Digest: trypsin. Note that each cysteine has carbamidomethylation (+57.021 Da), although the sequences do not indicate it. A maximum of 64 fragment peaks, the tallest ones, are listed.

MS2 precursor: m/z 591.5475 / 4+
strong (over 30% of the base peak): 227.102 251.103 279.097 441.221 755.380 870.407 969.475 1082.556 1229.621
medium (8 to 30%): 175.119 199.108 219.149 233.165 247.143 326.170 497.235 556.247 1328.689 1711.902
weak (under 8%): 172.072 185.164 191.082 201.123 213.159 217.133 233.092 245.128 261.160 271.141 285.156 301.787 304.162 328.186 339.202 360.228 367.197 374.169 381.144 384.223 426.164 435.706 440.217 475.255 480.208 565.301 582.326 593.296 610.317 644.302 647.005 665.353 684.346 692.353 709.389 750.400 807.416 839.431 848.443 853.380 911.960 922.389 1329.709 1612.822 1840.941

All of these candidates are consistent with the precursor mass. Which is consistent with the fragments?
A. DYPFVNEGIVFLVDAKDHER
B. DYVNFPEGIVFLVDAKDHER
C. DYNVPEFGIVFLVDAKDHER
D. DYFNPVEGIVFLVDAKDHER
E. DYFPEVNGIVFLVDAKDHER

Final answer: E, DYFPEVNGIVFLVDAKDHER.

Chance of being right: 0.99
Fragment annotation: 251.103: a2, 1229.621: y10, 969.475: y8, 870.407: y7, 279.097: b2, 755.380: y6, 227.102: internal PE, 1082.556: y9, 441.221: y3, 1328.689: y11, 1711.902: y15, 199.108: internal PE-CO, 556.247: y4, 326.170: internal PEV, 247.143: internal VF, 233.165: internal FL-CO, 219.149: internal VF-CO, 497.235: internal PEVNG, 175.119: y1, 261.160: internal FL, 684.346: y5, 1612.822: y14, 285.156: internal NGI, 610.317: internal PEVNGI, 426.164: b3, 360.228: internal IVF, 185.164: internal IV-CO, 384.223: internal VNGI, 1840.941: y16, 374.169: internal FPE, 435.706: y7²⁺, 172.072: internal NG, 213.159: internal IV, 245.128: internal FP, 440.217: internal PEVN, 271.141: internal VNG, 922.389: b8, 853.380: y7-NH3, 475.255: internal FLVD, 304.162: y2, 328.186: internal LVD, 217.133: internal FP-CO